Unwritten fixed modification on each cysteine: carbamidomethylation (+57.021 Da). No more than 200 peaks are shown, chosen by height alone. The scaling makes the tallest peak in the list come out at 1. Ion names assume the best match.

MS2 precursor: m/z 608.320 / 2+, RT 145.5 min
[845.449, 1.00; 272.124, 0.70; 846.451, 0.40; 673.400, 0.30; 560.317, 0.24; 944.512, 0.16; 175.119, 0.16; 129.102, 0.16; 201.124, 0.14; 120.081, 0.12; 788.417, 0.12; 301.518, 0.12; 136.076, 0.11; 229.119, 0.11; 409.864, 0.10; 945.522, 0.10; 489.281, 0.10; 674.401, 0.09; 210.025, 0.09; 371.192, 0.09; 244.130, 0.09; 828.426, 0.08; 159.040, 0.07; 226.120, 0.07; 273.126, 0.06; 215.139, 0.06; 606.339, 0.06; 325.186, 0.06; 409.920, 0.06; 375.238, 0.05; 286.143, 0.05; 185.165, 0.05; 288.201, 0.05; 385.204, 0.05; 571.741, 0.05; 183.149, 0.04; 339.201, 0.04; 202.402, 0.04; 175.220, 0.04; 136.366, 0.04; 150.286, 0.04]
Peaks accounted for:
159.040,b1
175.119,y1
201.124,internal SI
229.119,internal DL
244.130,a2
272.124,b2
273.126,b2 M+1
288.201,y2
371.192,b3
375.238,y3
489.281,y4
560.317,y5
673.400,y6
674.401,y6 M+1
788.417,y7
828.426,y8-17
845.449,y8
846.451,y8 M+1
944.512,y9
945.522,y9 M+1
Rank 1: (+43.01)-DLVGDLANSIR 85%
Modified residues: carbamylation on the N-terminus | Formula: C50H86N16O19 | Monoisotopic mass: 1214.6255 Da | Share of listed intensity explained: 74% | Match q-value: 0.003 | Source protein: alpha-L-fucosidase (DPMN_005268, A0A9D4MPY1) | Position in protein: 135-145 | Measured neutral mass: 1214.625 Da | Stretches of unproven order: none

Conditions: The sample is from Dreissena rostriformis bugensis. Protease: trypsin. MS/MS acquired on Q Exactive HF-X.